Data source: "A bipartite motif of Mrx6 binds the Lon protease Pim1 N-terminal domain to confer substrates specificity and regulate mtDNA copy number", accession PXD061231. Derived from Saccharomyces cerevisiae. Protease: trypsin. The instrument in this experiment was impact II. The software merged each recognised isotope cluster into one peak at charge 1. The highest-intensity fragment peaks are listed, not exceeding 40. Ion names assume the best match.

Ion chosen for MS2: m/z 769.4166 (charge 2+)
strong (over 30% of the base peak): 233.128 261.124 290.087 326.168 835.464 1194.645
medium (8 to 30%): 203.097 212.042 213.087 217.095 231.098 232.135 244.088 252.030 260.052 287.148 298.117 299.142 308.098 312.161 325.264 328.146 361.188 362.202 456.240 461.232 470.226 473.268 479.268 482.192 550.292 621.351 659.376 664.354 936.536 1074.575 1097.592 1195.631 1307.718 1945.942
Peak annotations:
361.188: y3
835.464: y7
1097.592: y9
1194.645: y10
1307.718: y11
231.098: b2
213.087: b2-H2O
326.168: b3-H2O
Proposed peptide: ETLPYVTLFIEGR [90%]
PTMs: none
Precursor mass error: -0.1 ppm
Backbone bonds with an ion: 5 of 12
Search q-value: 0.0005
From protein: Required for respiratory growth protein 1, mitochondrial (RRG1, Q12167)
Residues: 342-354
Stretches of unproven order: E1-T2, Y5-V6, T7-I10, E11-R13